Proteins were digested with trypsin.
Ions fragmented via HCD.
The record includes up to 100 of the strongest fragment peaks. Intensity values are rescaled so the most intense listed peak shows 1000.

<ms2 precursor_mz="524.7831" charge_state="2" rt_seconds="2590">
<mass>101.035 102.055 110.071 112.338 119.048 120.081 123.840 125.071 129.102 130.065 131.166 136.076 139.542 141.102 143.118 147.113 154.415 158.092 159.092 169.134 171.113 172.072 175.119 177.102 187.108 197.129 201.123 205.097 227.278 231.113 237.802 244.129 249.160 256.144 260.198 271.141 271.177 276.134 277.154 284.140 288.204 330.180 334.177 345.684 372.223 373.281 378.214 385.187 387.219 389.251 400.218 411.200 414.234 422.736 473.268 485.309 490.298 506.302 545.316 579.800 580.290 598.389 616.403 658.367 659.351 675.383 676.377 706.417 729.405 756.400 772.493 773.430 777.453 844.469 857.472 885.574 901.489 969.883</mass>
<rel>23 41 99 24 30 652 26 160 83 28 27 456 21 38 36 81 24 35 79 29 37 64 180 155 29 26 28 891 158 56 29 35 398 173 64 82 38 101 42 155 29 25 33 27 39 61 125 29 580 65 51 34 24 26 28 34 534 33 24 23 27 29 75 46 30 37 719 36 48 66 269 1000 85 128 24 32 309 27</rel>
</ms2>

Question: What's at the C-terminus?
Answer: The residue is arginine (R).

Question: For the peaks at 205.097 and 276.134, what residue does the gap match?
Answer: The distance between the peaks is 71.037, which fits the residue mass of alanine (A), 71.037.

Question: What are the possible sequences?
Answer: FGAPWTTLR (confidence 99%)

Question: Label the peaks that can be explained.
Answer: y1 175.119 | y2 288.204 | y3 389.251 | y4 490.298 | y5 676.377 | y6 773.430 | y6^2 387.219 | y7 844.469 | y7^2 422.736 | y8 901.489 | b2 205.097 | b3 276.134 | y1-NH3 158.092 | y2-NH3 271.177 | y3-NH3 372.223 | y4-NH3 473.268 | y5-H2O 658.367 | y5-NH3 659.351 | y5-NH3^2 330.180 | y6-NH3 756.400 | y6-H2O^2 378.214 | a2 177.102 | int. PW-CO 256.144 | int. PW 284.140 | int. PWT 385.187 | immonium F 120.081 | immonium W 159.092

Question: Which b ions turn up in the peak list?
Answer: b2 and b3.